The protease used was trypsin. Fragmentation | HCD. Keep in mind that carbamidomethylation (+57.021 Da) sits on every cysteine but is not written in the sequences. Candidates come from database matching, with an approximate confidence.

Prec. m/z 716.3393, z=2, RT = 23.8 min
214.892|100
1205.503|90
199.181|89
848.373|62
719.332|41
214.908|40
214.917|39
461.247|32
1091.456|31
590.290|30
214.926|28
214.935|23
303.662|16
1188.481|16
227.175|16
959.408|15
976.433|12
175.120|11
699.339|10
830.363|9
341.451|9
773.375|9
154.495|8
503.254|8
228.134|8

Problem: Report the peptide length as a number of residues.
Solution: Residue count: 12.

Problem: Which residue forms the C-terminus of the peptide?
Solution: Arginine (R).

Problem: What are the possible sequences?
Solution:
* LLNDQEEEGTQR: 0.99

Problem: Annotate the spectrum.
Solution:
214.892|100 [unassigned]
1205.503|90 [y10]
199.181|89 [a2]
848.373|62 [y7]
719.332|41 [y6]
214.908|40 [unassigned]
214.917|39 [unassigned]
461.247|32 [y4]
1091.456|31 [y9]
590.290|30 [y5]
214.926|28 [unassigned]
214.935|23 [unassigned]
303.662|16 [unassigned]
1188.481|16 [y10-NH3]
227.175|16 [b2]
959.408|15 [y8-NH3]
976.433|12 [y8]
175.120|11 [y1]
699.339|10 [unassigned]
830.363|9 [y7-H2O]
341.451|9 [unassigned]
773.375|9 [unassigned]
154.495|8 [unassigned]
503.254|8 [unassigned]
228.134|8 [internal LN]

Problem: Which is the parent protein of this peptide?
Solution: T-cell acute lymphocytic leukemia protein 1 (TAL1, P17542, Homo sapiens), residues 242 to 253.

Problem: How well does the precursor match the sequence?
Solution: Calculated m/z 716.3392 implies an error of +0.2 ppm.

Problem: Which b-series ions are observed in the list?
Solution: b2.